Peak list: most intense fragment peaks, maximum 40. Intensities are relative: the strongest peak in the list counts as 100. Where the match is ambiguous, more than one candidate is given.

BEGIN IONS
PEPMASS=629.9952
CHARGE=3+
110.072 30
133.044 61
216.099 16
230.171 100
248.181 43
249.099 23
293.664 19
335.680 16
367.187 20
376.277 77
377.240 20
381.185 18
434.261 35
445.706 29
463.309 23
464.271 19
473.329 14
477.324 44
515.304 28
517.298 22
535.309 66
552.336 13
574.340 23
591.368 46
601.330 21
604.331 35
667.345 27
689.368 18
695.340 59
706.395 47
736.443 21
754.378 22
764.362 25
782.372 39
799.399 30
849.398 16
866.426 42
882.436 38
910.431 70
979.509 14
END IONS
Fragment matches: {"376.277": "y1 +K(tmt)", "477.324": "y2 +T", "591.368": "y3 +N", "377.240": "b1 +(tmt)-F", "434.261": "b2 +G", "535.309": "b3 +T", "695.340": "b4 +C(cam)", "782.372": "b5 +S", "910.431": "b6 +Q", "574.340": "y3-NH3", "517.298": "b3-H2O", "764.362": "b5-H2O", "667.345": "a4", "754.378": "a5", "882.436": "a6", "133.044": "imm(C(cam))", "230.171": "intact tag"}
Rank 1: (tmt)-FGTC(cam)SQLC(cam)NNTK(tmt), probability 90%
Elemental formula: C73[13C]8H132N20[15N]2O25S2 | Mass error: +13.4 ppm | Protein match: Prolow-density lipoprotein receptor-related protein 1 (Lrp1, Q91ZX7) | Position in protein: 3832-3843 | Taxon: Mus musculus

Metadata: Sample species: Mus musculus. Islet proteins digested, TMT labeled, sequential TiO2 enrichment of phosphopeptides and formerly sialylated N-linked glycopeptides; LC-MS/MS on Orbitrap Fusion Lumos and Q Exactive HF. Experimental condition: strain: C57BL/6J; material: pancreatic islets.